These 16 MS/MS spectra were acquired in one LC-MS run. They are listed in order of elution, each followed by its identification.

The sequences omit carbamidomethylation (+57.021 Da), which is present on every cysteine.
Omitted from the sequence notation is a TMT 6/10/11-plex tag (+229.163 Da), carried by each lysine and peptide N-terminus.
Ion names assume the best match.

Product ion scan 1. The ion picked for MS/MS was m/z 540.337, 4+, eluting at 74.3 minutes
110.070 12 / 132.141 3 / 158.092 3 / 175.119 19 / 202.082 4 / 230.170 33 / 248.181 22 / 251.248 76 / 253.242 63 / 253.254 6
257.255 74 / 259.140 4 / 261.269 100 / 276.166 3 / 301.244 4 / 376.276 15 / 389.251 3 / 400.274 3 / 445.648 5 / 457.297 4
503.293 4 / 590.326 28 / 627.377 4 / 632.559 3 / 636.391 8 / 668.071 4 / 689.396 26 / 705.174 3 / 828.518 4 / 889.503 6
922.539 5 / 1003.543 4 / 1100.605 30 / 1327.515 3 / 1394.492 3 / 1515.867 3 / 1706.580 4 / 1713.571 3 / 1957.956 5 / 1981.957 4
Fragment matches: 175.119 y1+, 276.166 y2+, 389.251 y3+, 503.293 y4+, 590.326 y5+, 689.396 y6+, 889.503 y8+, 1003.543 y9+, 1100.605 y10+, 828.518 b9++, 158.092 y1-NH3+, 259.140 y2-NH3+, 230.170 tag ion
Candidates:
#1 NKKPNSIVSNITR | confident
Modified residues: only the fixed ones
Molecular formula: C86[13C]12H171N24[15N]3O26
From protein: Dimethylargininase (MGAL_10B057303, A0A8B6D255)
Position in protein: 279-291
Residues the ladder does not order: N1-K3, S6-I7

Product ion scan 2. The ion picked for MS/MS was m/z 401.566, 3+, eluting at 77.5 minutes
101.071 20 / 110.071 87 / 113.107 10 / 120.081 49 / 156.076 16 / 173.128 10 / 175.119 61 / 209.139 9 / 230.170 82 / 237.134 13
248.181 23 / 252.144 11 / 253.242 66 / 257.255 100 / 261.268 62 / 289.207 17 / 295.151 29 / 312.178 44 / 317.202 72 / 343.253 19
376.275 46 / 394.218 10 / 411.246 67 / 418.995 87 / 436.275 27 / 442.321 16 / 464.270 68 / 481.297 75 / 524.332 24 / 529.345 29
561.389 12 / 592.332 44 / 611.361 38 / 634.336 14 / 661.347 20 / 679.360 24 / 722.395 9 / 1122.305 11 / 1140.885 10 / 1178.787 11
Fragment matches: 175.119 y1+, 312.178 y2+, 411.246 y3+, 524.332 y4+, 611.361 y5+, 317.202 b1+, 464.270 b2+, 592.332 b3+, 679.360 b4+, 295.151 y2-NH3+, 394.218 y3-NH3+, 722.395 y6-NH3+, 661.347 b4-H2O+, 289.207 a1+, 436.275 a2+, 209.139 int. VH-CO, 237.134 int. VH, 101.071 immonium Q, 110.071 immonium H, 120.081 immonium F, 230.170 tag ion
Candidates:
#1 SFQSLVHR | confident
Modified residues: only the fixed ones
Molecular formula: C51[13C]4H88N15[15N]O14
Residues the ladder does not order: none

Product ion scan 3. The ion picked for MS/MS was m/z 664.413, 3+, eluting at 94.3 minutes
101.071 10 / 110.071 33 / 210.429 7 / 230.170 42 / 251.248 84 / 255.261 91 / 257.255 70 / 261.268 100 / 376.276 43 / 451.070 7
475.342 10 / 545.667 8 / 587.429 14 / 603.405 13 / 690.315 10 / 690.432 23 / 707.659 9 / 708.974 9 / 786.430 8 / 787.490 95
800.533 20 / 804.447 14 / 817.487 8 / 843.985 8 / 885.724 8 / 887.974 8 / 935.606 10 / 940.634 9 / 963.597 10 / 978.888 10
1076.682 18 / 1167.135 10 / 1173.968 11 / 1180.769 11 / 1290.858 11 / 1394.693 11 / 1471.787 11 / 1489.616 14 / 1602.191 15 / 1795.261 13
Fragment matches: 376.276 y1+, 475.342 y2+, 603.405 y3+, 690.432 y4+, 787.490 y5+, 587.429 b1+, 800.533 b3+, 963.597 b4+, 1076.682 b5+, 935.606 a4+, 101.071 immonium Q, 230.170 tag ion
Candidates:
#1 KVNYLQPSQVK | confident
Modified residues: only the fixed ones
Molecular formula: C83[13C]12H158N19[15N]3O23
From protein: ER membrane protein complex subunit 7 beta-sandwich domain-containing protein (MGAL_10B092230A, A0A8B6FKU2)
Position in protein: 98-108
Residues the ladder does not order: V2-N3

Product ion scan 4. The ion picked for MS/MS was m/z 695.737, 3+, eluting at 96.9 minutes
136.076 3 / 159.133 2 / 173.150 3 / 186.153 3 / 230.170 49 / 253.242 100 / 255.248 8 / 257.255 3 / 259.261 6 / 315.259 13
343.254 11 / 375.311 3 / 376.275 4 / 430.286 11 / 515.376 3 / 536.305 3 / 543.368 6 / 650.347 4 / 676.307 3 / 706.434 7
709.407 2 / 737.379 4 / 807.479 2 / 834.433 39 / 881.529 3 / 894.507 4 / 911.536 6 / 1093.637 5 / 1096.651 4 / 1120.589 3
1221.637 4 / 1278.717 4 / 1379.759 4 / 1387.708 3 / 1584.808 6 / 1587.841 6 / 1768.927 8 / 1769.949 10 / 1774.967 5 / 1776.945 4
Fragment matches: 376.275 y1+, 536.305 y2+, 650.347 y3+, 737.379 y4+, 834.433 y5+, 1278.717 y7+, 1379.759 y8+, 343.254 b1+, 430.286 b2+, 543.368 b3+, 706.434 b4+, 807.479 b5+, 894.507 b6+, 315.259 a1+, 515.376 a3+, 709.407 int. YTSK, 136.076 immonium Y, 230.170 tag ion
Candidates:
#1 ISIYTSKPSNCK | confident
Modified residues: only the fixed ones
Molecular formula: C84[13C]12H160N19[15N]3O26S
From protein: Uncharacterized protein (MGAL_10B087351, A0A8B6F008)
Position in protein: 106-117
Residues the ladder does not order: none

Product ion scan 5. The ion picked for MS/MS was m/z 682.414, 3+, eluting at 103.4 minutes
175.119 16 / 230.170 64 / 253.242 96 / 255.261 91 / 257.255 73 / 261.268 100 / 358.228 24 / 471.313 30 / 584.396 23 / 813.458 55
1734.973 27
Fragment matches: 175.119 y1+, 813.458 y7+, 358.228 b1+, 471.313 b2+, 584.396 b3+, 230.170 tag ion
Candidates:
#1 QIIQYKPVSNQLR | probable
Modified residues: only the fixed ones
Molecular formula: C87[13C]8H159N23[15N]2O24
From protein: Sperm-associated antigen 17 (MGAL_10B059837, A0A8B6EU46)
Position in protein: 1775-1787
Residues the ladder does not order: Q4-K6, P7-L12

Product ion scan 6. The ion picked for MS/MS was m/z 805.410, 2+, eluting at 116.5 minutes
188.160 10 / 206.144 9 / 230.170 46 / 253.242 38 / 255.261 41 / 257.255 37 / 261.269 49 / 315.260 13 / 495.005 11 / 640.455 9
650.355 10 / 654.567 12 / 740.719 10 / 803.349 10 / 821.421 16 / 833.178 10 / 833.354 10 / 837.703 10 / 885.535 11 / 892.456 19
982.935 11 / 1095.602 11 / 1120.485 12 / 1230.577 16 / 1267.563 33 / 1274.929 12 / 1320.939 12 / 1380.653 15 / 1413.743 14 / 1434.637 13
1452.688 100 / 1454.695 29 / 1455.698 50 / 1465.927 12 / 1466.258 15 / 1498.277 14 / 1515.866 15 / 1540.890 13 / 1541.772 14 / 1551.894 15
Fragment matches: 1120.485 y10+, 1267.563 y11+, 650.355 b3+, 821.421 b5+, 892.456 b6+, 315.260 a1+, 230.170 tag ion
Candidates:
#1 IFCNGAVGCINR | probable
Modified residues: only the fixed ones
Molecular formula: C65[13C]4H113N20[15N]O19S2
From protein: Uncharacterized protein (MGAL_10B077959, A0A8B6D786)
Position in protein: 74-85
Residues the ladder does not order: N4-G5, V7-R12

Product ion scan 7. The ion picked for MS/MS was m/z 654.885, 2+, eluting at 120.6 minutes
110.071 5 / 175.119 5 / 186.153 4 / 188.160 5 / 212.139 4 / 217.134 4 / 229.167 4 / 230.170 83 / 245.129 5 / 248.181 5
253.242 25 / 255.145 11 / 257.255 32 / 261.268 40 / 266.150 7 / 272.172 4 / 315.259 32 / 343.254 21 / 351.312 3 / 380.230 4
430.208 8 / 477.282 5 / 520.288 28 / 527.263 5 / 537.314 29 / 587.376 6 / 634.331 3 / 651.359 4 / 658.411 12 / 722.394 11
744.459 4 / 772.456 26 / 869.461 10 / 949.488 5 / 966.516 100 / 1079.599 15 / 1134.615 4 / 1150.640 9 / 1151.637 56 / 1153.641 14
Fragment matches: 175.119 y1+, 272.172 y2+, 537.314 y5+, 651.359 y6+, 722.394 y7+, 869.461 y8+, 966.516 y9+, 343.254 b1+, 587.376 b3+, 658.411 b4+, 772.456 b5+, 255.145 y2-NH3+, 520.288 y5-NH3+, 634.331 y6-NH3+, 949.488 y9-NH3+, 315.259 a1+, 744.459 a5+, 217.134 int. PF-CO, 245.129 int. PF, 266.150 int. PPA, 430.208 int. PFAN, 527.263 int. PFANP, 230.170 tag ion
Candidates:
#1 LPFANPPAPR | confident
Modified residues: only the fixed ones
Molecular formula: C59[13C]4H98N15[15N]O14
From protein: NAD(P)H oxidase (H2O2-forming) (MGAL_10B090349, A0A8B6GX76)
Position in protein: 213-222
Residues the ladder does not order: P6-A8

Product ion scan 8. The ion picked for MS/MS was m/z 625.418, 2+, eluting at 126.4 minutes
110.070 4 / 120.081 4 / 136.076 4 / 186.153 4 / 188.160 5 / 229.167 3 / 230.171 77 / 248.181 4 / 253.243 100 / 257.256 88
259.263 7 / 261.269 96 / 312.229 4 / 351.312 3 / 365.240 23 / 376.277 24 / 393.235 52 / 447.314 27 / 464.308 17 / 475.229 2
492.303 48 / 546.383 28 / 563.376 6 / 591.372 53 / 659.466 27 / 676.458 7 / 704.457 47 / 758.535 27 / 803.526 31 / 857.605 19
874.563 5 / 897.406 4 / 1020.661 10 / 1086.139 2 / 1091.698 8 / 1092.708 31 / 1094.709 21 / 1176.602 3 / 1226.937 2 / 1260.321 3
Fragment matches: 376.277 y1+, 447.314 y2+, 546.383 y3+, 659.466 y4+, 758.535 y5+, 857.605 y6+, 393.235 b1+, 492.303 b2+, 591.372 b3+, 704.457 b4+, 803.526 b5+, 874.563 b6+, 365.240 a1+, 464.308 a2+, 563.376 a3+, 676.458 a4+, 312.229 int. VVL, 136.076 immonium Y, 230.171 tag ion
Candidates:
#1 YVVLVAK | confident
Modified residues: only the fixed ones
Molecular formula: C55[13C]8H106N10[15N]2O13
From protein: alpha-L-fucosidase (MGAL_10B060485, A0A8B6HR56)
Position in protein: 374-380
Residues the ladder does not order: none

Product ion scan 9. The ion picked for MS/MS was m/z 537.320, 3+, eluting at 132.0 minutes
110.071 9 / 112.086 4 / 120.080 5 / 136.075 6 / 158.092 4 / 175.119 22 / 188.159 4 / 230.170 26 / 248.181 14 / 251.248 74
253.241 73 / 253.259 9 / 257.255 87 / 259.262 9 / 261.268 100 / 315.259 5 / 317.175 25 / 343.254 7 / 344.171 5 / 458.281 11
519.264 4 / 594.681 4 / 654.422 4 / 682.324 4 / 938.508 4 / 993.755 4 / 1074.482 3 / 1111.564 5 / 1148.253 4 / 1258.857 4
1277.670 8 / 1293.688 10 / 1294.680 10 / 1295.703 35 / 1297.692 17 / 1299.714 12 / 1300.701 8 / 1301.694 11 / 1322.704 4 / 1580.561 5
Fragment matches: 175.119 y1+, 519.264 y4+, 682.324 y5+, 343.254 b1+, 458.281 b2+, 158.092 y1-NH3+, 344.171 y2-NH3+, 315.259 a1+, 112.086 immonium R-NH3, 136.075 immonium Y, 230.170 tag ion
Candidates:
#1 LDKLYGTWR | probable
Modified residues: only the fixed ones
Molecular formula: C70[13C]8H122N16[15N]2O18
From protein: Large subunit ribosomal protein L4e (MGAL_10B017633, A0A8B6BT14)
Position in protein: 628-636
Residues the ladder does not order: K3-L4, G6-W8

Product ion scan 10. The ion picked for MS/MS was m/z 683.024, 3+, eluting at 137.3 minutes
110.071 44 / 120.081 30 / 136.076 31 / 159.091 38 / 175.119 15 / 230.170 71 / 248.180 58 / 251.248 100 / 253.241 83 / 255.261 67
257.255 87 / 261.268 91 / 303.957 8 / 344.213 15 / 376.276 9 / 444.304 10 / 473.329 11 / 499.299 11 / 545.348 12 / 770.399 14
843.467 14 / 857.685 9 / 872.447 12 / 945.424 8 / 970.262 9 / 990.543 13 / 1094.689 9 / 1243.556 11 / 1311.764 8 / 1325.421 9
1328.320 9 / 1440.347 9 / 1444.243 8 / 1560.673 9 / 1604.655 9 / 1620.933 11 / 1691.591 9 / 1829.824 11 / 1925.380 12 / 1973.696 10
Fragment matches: 175.119 y1+, 499.299 y4+, 843.467 y8+, 990.543 y9+, 344.213 b1+, 770.399 b5+, 120.081 immonium F, 159.091 immonium W, 230.170 tag ion
Candidates:
#1 NPNSQTWFGSTVPLNR | probable
Modified residues: only the fixed ones
Molecular formula: C88[13C]4H140N25[15N]O27
From protein: Uncharacterized protein (MGAL_10B091031, A0A8B6BW23)
Position in protein: 155-170
Residues the ladder does not order: P2-Q5, T6-W7, G9-V12, P13-N15

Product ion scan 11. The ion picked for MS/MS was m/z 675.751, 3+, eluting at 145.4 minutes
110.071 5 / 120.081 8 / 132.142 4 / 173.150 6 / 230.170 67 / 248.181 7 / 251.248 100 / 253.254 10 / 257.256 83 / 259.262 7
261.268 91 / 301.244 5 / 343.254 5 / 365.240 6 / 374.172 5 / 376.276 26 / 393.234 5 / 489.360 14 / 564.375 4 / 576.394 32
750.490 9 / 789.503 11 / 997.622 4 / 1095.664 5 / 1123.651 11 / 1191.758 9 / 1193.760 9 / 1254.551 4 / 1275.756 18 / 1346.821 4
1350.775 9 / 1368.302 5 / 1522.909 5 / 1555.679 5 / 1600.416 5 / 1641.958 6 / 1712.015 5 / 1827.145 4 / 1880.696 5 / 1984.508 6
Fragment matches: 376.276 y1+, 489.360 y2+, 576.394 y3+, 789.503 y5+, 1275.756 y9+, 393.234 b1+, 750.490 b2+, 1123.651 b5+, 1350.775 b7+, 365.240 a1+, 1095.664 a5+, 374.172 int. PFE, 120.081 immonium F, 230.170 tag ion
Candidates:
#1 YKPFEINVSLK | confident
Modified residues: only the fixed ones
Molecular formula: C88[13C]12H160N17[15N]3O23
Residues the ladder does not order: P3-E5

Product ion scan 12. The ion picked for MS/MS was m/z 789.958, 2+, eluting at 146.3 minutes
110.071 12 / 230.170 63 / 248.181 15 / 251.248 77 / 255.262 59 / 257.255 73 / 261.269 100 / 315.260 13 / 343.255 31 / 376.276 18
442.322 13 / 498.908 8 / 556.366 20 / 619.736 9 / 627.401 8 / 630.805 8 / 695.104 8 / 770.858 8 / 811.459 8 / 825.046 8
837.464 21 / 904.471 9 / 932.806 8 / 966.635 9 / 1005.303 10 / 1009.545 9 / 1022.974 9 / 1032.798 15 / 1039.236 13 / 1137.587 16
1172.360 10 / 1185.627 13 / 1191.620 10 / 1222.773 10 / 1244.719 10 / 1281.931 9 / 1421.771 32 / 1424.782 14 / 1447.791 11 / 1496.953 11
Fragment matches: 376.276 y1+, 837.464 y5+, 1137.587 y7+, 343.255 b1+, 442.322 b2+, 556.366 b3+, 811.459 b5-H2O+, 1185.627 b8-H2O+, 315.260 a1+, 230.170 tag ion
Candidates:
#1 LVNWSCTLK | confident
Modified residues: only the fixed ones
Molecular formula: C66[13C]8H121N15[15N]2O18S
From protein: valine--tRNA ligase (MGAL_10B045421, A0A8B6H0F3)
Position in protein: 264-272
Residues the ladder does not order: S5-L8

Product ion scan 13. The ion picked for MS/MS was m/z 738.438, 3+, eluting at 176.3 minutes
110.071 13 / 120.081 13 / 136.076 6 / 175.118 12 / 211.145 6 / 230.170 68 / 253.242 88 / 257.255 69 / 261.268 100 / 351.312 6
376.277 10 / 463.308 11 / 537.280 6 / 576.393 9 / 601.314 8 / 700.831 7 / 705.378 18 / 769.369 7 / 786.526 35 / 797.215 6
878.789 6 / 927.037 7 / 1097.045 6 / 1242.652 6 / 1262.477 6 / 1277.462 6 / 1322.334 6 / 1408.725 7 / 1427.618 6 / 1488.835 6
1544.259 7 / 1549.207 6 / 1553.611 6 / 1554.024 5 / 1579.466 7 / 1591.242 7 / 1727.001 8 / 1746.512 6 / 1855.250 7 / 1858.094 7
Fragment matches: 376.277 y1+, 463.308 y2+, 576.393 y3+, 786.526 y5+, 705.378 b4+, 120.081 immonium F, 230.170 tag ion
Candidates:
#1 FNVDMSKFPLISK | probable
Modified residues: only the fixed ones
Molecular formula: C95[13C]12H172N19[15N]3O25S
Residues the ladder does not order: F1-D4, M5-F8, P9-L10

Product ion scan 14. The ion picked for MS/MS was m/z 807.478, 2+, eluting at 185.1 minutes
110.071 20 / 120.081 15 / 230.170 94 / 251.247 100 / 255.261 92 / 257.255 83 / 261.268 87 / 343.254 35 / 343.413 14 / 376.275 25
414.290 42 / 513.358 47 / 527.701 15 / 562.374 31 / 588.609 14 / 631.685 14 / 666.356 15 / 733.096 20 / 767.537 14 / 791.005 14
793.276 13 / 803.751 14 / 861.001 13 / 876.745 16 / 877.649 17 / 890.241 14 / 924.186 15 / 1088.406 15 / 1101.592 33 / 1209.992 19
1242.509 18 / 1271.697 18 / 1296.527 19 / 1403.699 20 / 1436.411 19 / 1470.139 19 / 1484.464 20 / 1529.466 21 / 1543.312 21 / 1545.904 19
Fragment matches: 376.275 y1+, 562.374 y3+, 1101.592 y8+, 1271.697 y10+, 343.254 b1+, 414.290 b2+, 513.358 b3+, 120.081 immonium F, 230.170 tag ion
Candidates:
#1 IAVFFGGMSVK | confident
Modified residues: only the fixed ones
Molecular formula: C71[13C]8H126N14[15N]2O17S
From protein: RNA helicase (MGAL_10B028600, A0A8B6HFM6)
Position in protein: 173-183
Residues the ladder does not order: F4-M8, S9-V10

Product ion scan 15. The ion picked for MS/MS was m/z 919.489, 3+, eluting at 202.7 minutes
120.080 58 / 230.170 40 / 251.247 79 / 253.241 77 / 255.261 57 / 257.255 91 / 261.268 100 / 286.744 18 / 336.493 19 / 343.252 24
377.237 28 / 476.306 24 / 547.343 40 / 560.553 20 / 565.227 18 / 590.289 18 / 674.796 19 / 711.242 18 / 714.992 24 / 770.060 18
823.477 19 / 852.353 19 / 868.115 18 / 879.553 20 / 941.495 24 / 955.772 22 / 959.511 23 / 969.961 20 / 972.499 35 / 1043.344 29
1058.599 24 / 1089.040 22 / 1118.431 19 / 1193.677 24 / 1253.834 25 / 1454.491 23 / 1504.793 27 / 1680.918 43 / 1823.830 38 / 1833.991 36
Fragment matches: 1193.677 y8+, 377.237 b1+, 476.306 b2+, 547.343 b3+, 959.511 b7+, 941.495 b7-H2O+, 120.080 immonium F, 230.170 tag ion
Candidates:
#1 FVAPEEGFFYFSVTICTKR | probable
Modified residues: only the fixed ones
Molecular formula: C125[13C]8H196N26[15N]2O33S
Residues the ladder does not order: P4-G7, F8-F11, S12-R19

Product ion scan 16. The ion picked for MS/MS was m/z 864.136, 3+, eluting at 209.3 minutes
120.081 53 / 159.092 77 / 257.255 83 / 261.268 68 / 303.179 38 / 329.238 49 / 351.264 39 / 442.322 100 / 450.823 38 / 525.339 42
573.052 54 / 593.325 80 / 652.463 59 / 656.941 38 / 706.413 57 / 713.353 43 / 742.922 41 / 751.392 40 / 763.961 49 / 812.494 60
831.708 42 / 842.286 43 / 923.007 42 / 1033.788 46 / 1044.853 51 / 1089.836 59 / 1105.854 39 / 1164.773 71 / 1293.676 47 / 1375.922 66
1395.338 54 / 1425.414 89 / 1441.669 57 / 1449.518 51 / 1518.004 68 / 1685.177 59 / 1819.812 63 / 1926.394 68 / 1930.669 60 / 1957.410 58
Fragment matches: 593.325 y3+, 706.413 y4+, 329.238 b1+, 442.322 b2+, 652.463 b4+, 812.494 b5+, 120.081 immonium F, 159.092 immonium W
Candidates:
#1 VIPLCQAWTPGGDLFIGCK | probable
Modified residues: only the fixed ones
Molecular formula: C113[13C]8H190N26[15N]2O30S2
From protein: Cilia- and flagella-associated protein 43 (MGAL_10B058930, A0A8B6DYY6)
Position in protein: 243-261
Residues the ladder does not order: P3-L4, Q6-F15, G17-K19

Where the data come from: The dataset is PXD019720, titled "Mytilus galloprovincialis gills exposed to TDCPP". The material is from Mytilus galloprovincialis. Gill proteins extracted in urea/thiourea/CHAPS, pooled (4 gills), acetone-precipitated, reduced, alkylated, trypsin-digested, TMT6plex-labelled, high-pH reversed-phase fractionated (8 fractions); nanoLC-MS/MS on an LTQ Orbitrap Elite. Sample conditions: run type: fraction series; material: gills; mixed conditions: control, solvent control (acetone) and TDCPP 10 µg/L at 7 and 28 days; extract: high pH reversed-phase peptide fraction; fraction: fraction 8. The protease used was trypsin. Acquired on LTQ Orbitrap Elite.